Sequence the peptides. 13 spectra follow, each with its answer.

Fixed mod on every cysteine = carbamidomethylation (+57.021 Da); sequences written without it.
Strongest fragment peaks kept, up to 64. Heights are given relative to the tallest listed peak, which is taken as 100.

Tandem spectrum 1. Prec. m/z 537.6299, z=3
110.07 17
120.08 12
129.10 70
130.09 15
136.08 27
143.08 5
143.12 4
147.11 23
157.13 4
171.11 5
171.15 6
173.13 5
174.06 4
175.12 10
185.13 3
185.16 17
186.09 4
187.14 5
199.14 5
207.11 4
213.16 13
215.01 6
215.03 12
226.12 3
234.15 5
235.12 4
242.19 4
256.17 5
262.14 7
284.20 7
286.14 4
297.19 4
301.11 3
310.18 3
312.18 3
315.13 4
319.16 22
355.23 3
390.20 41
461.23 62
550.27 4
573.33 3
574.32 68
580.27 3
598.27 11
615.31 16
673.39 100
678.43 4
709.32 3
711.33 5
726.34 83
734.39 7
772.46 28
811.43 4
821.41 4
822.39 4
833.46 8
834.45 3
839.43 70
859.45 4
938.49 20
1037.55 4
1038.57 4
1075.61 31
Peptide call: KPAEDGQLVVLAAGDK
Certainty: near certain
Bond coverage: 10 of 15 | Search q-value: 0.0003 | Species: Brachypodium distachyon | Residues whose order the peaks leave open: K1-A3, E4-Q7
Peak annotations: 129.10 y1-H2O, 130.09 y1-NH3, 143.08 internal-AA, 147.11 y1, 157.13 internal-LA-CO, 171.15 internal-VV-CO, 185.13 internal-LA, 185.16 internal-LV-CO, 186.09 internal-GQ, 199.14 internal-VV, 213.16 internal-LV, 256.17 internal-LAA, 262.14 y2, 284.20 internal-VLA, 297.19 b3, 301.11 internal-DGQ, 315.13 internal-AAGD, 319.16 y3, 355.23 internal-VLAA, 390.20 y4, 461.23 y5, 574.32 y6, 673.39 y7, 709.32 b7-NH3, 726.34 b7, 772.46 y8, 811.43 a8, 821.41 b8-H2O, 822.39 b8-NH3, 839.43 b8, 938.49 b9

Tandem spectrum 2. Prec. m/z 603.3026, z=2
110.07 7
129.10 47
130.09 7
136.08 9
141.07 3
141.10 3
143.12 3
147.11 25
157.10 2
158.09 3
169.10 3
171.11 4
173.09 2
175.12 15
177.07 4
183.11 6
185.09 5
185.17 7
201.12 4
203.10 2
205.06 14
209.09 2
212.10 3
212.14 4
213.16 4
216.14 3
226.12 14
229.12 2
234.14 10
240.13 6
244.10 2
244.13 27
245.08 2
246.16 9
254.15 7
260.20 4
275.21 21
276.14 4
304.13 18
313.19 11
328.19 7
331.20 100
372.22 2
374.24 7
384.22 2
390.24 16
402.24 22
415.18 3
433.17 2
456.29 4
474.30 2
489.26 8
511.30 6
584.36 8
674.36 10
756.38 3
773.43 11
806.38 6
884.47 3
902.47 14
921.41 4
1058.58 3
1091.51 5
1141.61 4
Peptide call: M[Oxidation]GVEVYHNLK
Certainty: near certain
Bond coverage: 9 of 9 | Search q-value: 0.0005 | Residues whose order the peaks leave open: none
Peak annotations: 110.07 immonium H, 129.10 y1-H2O, 130.09 y1-NH3, 136.08 immonium Y, 141.07 b2-CH4SO, 147.11 y1, 177.07 a2, 205.06 b2, 240.13 b3-CH4SO, 260.20 y2, 276.14 a3, 304.13 b3, 328.19 internal-VEV, 374.24 y3, 415.18 internal-YHN, 433.17 b4, 511.30 y4, 674.36 y5, 773.43 y6, 884.47 y7-H2O, 902.47 y7, 1058.58 y9

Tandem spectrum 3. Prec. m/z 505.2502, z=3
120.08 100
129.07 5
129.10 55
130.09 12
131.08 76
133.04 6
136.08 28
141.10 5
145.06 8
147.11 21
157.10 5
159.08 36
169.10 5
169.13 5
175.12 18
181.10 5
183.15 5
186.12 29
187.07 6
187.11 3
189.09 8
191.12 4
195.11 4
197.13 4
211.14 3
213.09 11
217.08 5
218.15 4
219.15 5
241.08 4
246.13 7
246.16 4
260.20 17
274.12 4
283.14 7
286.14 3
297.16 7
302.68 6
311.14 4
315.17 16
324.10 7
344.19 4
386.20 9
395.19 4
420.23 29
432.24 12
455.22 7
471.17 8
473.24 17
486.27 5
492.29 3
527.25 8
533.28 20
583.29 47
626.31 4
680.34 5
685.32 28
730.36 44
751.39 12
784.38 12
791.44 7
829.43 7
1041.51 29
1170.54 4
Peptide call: SAGKEPDVFYCLK
Certainty: near certain
Bond coverage: 9 of 12 | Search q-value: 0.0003 | Residues whose order the peaks leave open: S1-A2, G3-K4, P6-D7
Peak annotations: 120.08 immonium F, 129.07 internal-AG, 129.10 y1-H2O, 130.09 y1-NH3, 131.08 a2, 133.04 immonium C(cam), 136.08 immonium Y, 147.11 y1, 159.08 b2, 186.12 internal-GK, 213.09 internal-PD, 246.13 internal-CL-CO, 260.20 y2, 274.12 internal-CL, 283.14 internal-FY-CO, 297.16 internal-GKE-H2O, 311.14 internal-FY, 315.17 internal-GKE, 324.10 internal-YC, 344.19 b4, 386.20 internal-AGKE, 420.23 y3, 455.22 b5-H2O, 471.17 internal-FYC, 473.24 b5, 583.29 y4, 685.32 b7, 730.36 y5, 784.38 b8, 829.43 y6, 1041.51 y8

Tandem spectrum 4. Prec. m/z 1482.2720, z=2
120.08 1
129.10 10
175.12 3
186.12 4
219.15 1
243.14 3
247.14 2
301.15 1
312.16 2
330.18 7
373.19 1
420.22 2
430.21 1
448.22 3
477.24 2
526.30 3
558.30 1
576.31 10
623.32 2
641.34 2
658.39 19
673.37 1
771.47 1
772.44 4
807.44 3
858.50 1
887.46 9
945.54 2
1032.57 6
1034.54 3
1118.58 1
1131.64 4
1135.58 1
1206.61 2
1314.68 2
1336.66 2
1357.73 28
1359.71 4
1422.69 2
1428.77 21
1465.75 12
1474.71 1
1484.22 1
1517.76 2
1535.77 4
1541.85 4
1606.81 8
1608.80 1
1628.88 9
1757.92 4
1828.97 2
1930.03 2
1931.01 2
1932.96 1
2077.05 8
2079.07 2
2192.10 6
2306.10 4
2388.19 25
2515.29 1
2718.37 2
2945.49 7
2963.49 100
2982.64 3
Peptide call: VFSGGKPVDFTAESIAPEVSSSIPSSLVR
Certainty: near certain
Bond coverage: 20 of 28 | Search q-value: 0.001 | Species: Brachypodium distachyon | Residues whose order the peaks leave open: V1-F2, S3-G5, P17-E18, P24-V28
Peak annotations: 120.08 immonium F, 175.12 y1, 186.12 internal-GK, 219.15 a2, 243.14 internal-GGK, 247.14 b2, 312.16 internal-PVD, 330.18 internal-SGGK, 373.19 b4-H2O, 420.22 a5, 430.21 b5-H2O, 448.22 b5, 558.30 b6-H2O, 576.31 b6, 658.39 y6, 673.37 b7, 771.47 y7, 772.44 b8, 858.50 y8, 887.46 b9, 945.54 y9, 1032.57 y10, 1034.54 b10, 1131.64 y11, 1135.58 b11, 1206.61 b12, 1336.66 b27-H2O++, 1357.73 y13, 1422.69 b14, 1428.77 y14, 1517.76 b15-H2O, 1535.77 b15, 1541.85 y15, 1606.81 b16, 1628.88 y16, 1757.92 y17, 1828.97 y18, 1930.03 y19, 2192.10 y21

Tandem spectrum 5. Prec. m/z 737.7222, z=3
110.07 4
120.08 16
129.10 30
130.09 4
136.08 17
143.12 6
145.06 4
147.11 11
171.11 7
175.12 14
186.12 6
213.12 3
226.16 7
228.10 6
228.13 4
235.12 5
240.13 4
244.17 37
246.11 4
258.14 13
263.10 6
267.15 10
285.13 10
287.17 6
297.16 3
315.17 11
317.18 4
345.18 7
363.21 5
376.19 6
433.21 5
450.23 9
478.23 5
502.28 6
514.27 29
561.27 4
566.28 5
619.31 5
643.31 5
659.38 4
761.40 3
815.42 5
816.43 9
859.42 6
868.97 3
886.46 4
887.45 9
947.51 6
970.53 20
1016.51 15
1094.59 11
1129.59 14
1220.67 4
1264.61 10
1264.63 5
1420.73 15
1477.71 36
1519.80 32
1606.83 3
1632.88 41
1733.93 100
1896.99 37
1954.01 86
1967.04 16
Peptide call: SGLGYTIVRPGPLQEEPGGQR
Certainty: near certain
Bond coverage: 11 of 20 | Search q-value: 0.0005 | Species: Brachypodium distachyon | Residues whose order the peaks leave open: S1-G2, P10-E15, P17-Q20
Peak annotations: 136.08 immonium Y, 143.12 internal-GL-CO, 145.06 b2, 171.11 internal-GL, 175.12 y1, 228.13 internal-GLG, 240.13 b3-H2O, 258.14 b3, 287.17 a4, 297.16 b4-H2O, 315.17 b4, 450.23 a5, 478.23 b5, 514.27 y5, 561.27 b6-H2O, 643.31 y6, 1264.63 y12, 1420.73 y13, 1519.80 y14, 1632.88 y15, 1733.93 y16, 1896.99 y17, 1954.01 y18

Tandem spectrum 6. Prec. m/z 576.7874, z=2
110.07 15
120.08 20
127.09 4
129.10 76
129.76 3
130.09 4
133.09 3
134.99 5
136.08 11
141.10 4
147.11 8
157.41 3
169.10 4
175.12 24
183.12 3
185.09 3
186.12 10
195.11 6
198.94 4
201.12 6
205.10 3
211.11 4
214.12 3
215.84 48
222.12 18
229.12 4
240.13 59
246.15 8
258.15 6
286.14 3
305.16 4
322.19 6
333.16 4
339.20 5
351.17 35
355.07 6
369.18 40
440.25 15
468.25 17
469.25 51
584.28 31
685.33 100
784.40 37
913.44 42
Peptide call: [Gln->pyro-Glu]-QKEVTDFFR
Certainty: near certain
Bond coverage: 7 of 8 | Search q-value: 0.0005 | Species: Brachypodium distachyon | Residues whose order the peaks leave open: Q1-K2
Peak annotations: 120.08 immonium F, 175.12 y1, 201.12 internal-VT, 211.11 internal-EV-H2O, 222.12 b2-H2O, 229.12 internal-EV, 240.13 b2, 258.15 internal-KE, 305.16 y2-NH3, 322.19 y2, 351.17 b3-H2O, 369.18 b3, 440.25 a4, 468.25 b4, 469.25 y3, 584.28 y4, 685.33 y5, 784.40 y6, 913.44 y7

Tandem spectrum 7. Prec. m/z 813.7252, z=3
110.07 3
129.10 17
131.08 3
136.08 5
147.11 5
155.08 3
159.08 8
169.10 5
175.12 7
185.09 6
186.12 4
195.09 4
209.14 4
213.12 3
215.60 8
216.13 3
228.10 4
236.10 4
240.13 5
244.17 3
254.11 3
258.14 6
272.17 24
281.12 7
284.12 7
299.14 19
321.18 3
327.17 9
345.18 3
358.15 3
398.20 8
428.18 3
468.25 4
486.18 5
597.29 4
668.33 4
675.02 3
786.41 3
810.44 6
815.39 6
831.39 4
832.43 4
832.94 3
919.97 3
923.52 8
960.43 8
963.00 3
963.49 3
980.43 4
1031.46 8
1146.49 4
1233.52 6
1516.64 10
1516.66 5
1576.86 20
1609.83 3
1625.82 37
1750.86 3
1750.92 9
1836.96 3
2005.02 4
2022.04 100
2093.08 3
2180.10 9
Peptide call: GKAPVTQQLPGESDAEYAEFSSK
Certainty: near certain
Bond coverage: 13 of 22 | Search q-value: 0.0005 | Species: Brachypodium distachyon | Residues whose order the peaks leave open: G1-K2, A3-Q8, P10-E12
Peak annotations: 129.10 y1-H2O, 136.08 immonium Y, 147.11 y1, 169.10 b2-NH3, 186.12 b2, 216.13 y2-H2O, 240.13 b3-NH3, 321.18 y3, 468.25 y4, 597.29 y5, 668.33 y6, 810.44 b8, 831.39 y7, 923.52 b9, 960.43 y8, 1031.46 y9, 1146.49 y10, 1233.52 y11, 1516.64 y14

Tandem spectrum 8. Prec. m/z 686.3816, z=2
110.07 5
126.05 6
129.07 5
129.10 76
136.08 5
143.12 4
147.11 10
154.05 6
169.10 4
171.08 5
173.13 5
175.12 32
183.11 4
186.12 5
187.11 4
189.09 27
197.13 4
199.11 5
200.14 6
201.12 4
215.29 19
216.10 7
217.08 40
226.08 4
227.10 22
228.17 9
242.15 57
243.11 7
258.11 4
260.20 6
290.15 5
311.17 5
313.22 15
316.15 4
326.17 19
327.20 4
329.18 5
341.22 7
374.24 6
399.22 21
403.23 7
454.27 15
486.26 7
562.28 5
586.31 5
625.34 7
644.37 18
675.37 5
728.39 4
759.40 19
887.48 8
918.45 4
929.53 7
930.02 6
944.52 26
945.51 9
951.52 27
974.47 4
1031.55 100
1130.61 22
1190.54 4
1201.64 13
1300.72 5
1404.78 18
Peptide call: AGLVSGKDQIIDR
Certainty: near certain
Bond coverage: 10 of 12 | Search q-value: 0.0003 | Residues whose order the peaks leave open: G6-K7, Q9-I10
Peak annotations: 129.07 b2, 169.10 internal-VS-H2O, 175.12 y1, 186.12 internal-GK, 187.11 internal-VS, 242.15 b3, 290.15 y2, 313.22 a4, 341.22 b4, 403.23 y3, 644.37 y5, 728.39 b8, 759.40 y6, 944.52 y8, 951.52 b10-H2O, 1031.55 y9, 1130.61 y10, 1300.72 y12

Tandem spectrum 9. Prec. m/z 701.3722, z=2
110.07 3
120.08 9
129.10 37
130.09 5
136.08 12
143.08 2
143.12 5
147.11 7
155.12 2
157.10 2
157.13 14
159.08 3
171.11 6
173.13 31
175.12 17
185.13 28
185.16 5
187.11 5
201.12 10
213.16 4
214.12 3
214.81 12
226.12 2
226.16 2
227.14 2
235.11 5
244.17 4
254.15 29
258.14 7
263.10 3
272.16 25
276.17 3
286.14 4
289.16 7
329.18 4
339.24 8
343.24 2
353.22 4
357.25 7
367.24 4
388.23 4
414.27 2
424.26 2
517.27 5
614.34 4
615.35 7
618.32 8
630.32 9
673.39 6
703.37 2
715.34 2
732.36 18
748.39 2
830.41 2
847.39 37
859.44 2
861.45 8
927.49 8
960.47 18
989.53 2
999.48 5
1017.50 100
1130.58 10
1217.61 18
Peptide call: LASIGLDNTEVNR
Certainty: near certain
Bond coverage: 11 of 12 | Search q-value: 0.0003 | Species: Brachypodium distachyon | Residues whose order the peaks leave open: L1-A2
Peak annotations: 143.12 internal-IG-CO, 157.13 a2, 159.08 internal-AS, 171.11 internal-IG, 173.13 internal-SI-CO, 175.12 y1, 185.13 b2, 201.12 internal-SI, 214.12 internal-VN, 244.17 a3, 254.15 b3-H2O, 258.14 internal-SIG, 272.16 b3, 286.14 internal-GLD, 289.16 y2, 329.18 internal-ASIG, 367.24 b4-H2O, 388.23 y3, 424.26 b5-H2O, 517.27 y4, 618.32 y5, 715.34 y6-NH3, 732.36 y6, 847.39 y7, 960.47 y8, 999.48 y9-H2O, 1017.50 y9, 1130.58 y10, 1217.61 y11

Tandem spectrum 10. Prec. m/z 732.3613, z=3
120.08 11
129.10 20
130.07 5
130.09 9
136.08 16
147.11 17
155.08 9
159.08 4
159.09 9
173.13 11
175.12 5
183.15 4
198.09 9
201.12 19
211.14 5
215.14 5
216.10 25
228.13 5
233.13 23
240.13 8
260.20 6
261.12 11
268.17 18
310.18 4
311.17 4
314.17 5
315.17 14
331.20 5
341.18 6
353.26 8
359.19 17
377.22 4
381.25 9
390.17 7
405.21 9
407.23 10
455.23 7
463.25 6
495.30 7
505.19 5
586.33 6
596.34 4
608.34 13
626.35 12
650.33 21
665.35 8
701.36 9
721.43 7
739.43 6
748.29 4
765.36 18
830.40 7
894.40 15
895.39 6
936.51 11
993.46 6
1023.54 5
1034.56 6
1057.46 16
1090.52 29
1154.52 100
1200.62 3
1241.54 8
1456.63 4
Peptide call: LSGTPGLINTSPYEDGWM[Oxidation]IK
Certainty: near certain
Bond coverage: 13 of 19 | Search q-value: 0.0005 | Species: Brachypodium distachyon | Residues whose order the peaks leave open: L1-S2, G3-T4, P5-L7, N9-T10, G16-W17
Peak annotations: 129.10 y1-H2O, 130.09 y1-NH3, 136.08 immonium Y, 147.11 y1, 155.08 internal-PG, 159.08 internal-GT, 159.09 immonium W, 173.13 a2, 198.09 internal-NT-H2O, 201.12 b2, 216.10 internal-NT, 228.13 internal-IN, 233.13 internal-PY-CO, 240.13 b3-H2O, 260.20 y2, 261.12 internal-PY, 268.17 internal-PGL, 331.20 a4, 341.18 b4-H2O, 359.19 b4, 381.25 internal-PGLI, 390.17 internal-PYE, 407.23 y3, 505.19 internal-PYED, 586.33 y5-CH4SO, 596.34 internal-PGLINT, 608.34 b7-H2O, 626.35 b7, 650.33 y5, 701.36 y6-CH4SO, 721.43 b8-H2O, 739.43 b8, 748.29 internal-PYEDGW, 765.36 y6, 830.40 y7-CH4SO, 894.40 y7, 936.51 b10-H2O, 993.46 y8-CH4SO, 1023.54 b11-H2O, 1057.46 y8, 1090.52 y9-CH4SO, 1154.52 y9, 1241.54 y10, 1456.63 y12

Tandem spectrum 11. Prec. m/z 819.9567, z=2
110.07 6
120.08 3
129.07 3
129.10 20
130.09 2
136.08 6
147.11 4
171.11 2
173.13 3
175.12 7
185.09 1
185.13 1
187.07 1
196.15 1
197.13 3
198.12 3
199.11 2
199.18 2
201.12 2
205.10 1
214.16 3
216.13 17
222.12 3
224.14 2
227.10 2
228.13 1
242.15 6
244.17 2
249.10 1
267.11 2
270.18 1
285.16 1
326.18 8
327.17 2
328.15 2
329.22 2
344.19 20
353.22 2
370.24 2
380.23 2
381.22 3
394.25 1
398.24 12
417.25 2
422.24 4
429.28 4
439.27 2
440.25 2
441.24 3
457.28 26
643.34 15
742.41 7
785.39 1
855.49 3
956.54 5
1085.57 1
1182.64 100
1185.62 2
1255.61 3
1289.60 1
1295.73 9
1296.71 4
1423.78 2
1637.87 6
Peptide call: SKQLPETIVPELER
Certainty: near certain
Bond coverage: 9 of 13 | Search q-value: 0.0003 | Species: Brachypodium distachyon | Residues whose order the peaks leave open: S1-K2, P5-E6, P10-E11, L12-E13
Peak annotations: 175.12 y1, 197.13 internal-VP, 198.12 b2-H2O, 199.11 b2-NH3, 214.16 internal-QL-CO, 216.13 b2, 227.10 internal-PE, 242.15 internal-QL, 326.18 b3-H2O, 327.17 b3-NH3, 328.15 internal-PET, 344.19 b3, 370.24 internal-KQL, 417.25 y3, 429.28 a4, 439.27 b4-H2O, 440.25 b4-NH3, 457.28 b4, 643.34 y5, 742.41 y6, 855.49 y7, 956.54 y8, 1182.64 y10, 1295.73 y11, 1423.78 y12

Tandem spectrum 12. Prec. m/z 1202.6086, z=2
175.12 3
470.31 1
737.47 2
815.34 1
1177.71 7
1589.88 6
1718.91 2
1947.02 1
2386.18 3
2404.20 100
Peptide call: AAGEEVEEPEADVNARPAVPVVR
Certainty: very likely
Bond coverage: 7 of 22 | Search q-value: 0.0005 | Species: Brachypodium distachyon | Residues whose order the peaks leave open: A1-E5, V6-E7, P9-D12, V13-R16, P17-V19, P20-V22
Peak annotations: 175.12 y1, 470.31 y4, 737.47 y7, 815.34 b8, 1177.71 y11, 1589.88 y15, 1718.91 y16, 1947.02 y18, 2404.20 prec

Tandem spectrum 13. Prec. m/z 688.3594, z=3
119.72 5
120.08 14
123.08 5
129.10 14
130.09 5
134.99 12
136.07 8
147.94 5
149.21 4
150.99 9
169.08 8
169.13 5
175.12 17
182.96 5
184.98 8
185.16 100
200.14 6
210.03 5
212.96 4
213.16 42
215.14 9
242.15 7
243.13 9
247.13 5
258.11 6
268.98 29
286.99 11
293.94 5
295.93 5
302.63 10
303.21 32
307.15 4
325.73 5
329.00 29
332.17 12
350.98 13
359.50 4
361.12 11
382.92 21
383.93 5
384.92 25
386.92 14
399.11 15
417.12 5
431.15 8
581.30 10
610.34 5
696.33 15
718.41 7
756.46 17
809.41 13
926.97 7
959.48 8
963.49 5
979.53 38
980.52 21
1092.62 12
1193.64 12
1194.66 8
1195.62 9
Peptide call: VLEDGDLQTLGLLDYDKR
Certainty: near certain
Bond coverage: 9 of 17 | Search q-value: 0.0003 | Residues whose order the peaks leave open: V1-L2, E3-Q8, G11-L12, Y15-D16
Peak annotations: 136.07 immonium Y, 175.12 y1, 185.16 a2, 213.16 b2, 303.21 y2, 417.12 internal-EDGD, 581.30 y4, 696.33 y5, 809.41 y6, 979.53 y8, 1092.62 y9, 1193.64 y10

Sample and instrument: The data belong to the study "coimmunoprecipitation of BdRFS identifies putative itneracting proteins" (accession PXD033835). Source organism: Brachypodium distachyon. The proteins were cleaved with trypsin. What were the spectra measured on? Q Exactive HF. Charge deconvolution was applied to those fragments whose charge was readable.